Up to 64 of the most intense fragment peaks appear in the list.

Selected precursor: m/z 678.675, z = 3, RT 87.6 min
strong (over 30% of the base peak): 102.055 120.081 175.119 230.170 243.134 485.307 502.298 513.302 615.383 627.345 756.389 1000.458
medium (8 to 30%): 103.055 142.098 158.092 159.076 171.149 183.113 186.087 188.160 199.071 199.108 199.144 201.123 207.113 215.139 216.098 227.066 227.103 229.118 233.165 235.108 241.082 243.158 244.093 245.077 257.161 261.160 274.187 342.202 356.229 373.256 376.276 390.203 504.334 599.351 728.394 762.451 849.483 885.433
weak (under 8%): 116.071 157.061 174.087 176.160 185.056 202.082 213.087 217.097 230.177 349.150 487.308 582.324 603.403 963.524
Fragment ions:
- y1, 175.119
- y2, 274.187
- y3, 373.256
- y4, 502.298
- y5, 615.383
- y6, 762.451
- y7, 849.483
- y8, 963.524
- b2, 513.302
- b3, 627.345
- b4, 756.389
- b5, 885.433
- b6, 1000.458
- y1-NH3, 158.092
- y2-NH3, 257.161
- y3-NH3, 356.229
- a2, 485.307
- a3, 599.351
- a4, 728.394
- internal-VV-CO, 171.149
- internal-NS-CO, 174.087
- internal-AN, 186.087
- internal-VV, 199.144
- internal-EV-CO, 201.123
- internal-NS, 202.082
- internal-SF-CO, 207.113
- internal-LE-CO, 215.139
- internal-NE-CO, 216.098
- internal-SF-H2O, 217.097
- internal-ED-H2O, 227.066
- internal-EV, 229.118
- internal-FL-CO, 233.165
- internal-SF, 235.108
- internal-LE, 243.134
- internal-NE, 244.093
- internal-ED, 245.077
- internal-FL, 261.160
- internal-LEV, 342.202
- internal-NSF, 349.150
- internal-FLE, 390.203
- immonium E, 102.055
- immonium F, 120.081
- tag ion, 230.170
Best candidate: [+229.1629]-PWNEEDANSFLEVVR
Chance of being right: 0.99
Could also be: none close
Modifications: a TMT 6/10/11-plex tag on the N-terminus; Calculated mass: 2033.0057 Da; Intensity explained: 82%; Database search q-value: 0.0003; Source protein: E1 ubiquitin-activating enzyme (Uba1, Q8T0L3); Residues whose order the peaks leave open: P1-W2

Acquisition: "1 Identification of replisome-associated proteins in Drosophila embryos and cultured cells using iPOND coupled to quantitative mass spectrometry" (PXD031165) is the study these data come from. The sample was obtained from Drosophila melanogaster. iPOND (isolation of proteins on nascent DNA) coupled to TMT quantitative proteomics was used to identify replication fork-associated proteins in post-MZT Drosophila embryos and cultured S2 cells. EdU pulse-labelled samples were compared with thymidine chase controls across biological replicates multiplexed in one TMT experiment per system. The sample: material: whole embryos; time: 3-5 h after egg laying (post-MZT); extract: iPOND streptavidin pull-down of EdU-labelled nascent chromatin; multiplexed conditions: EdU pulse and thymidine chase replicates. Peptides were produced with trypsin as the protease. Precursors were fragmented using HCD.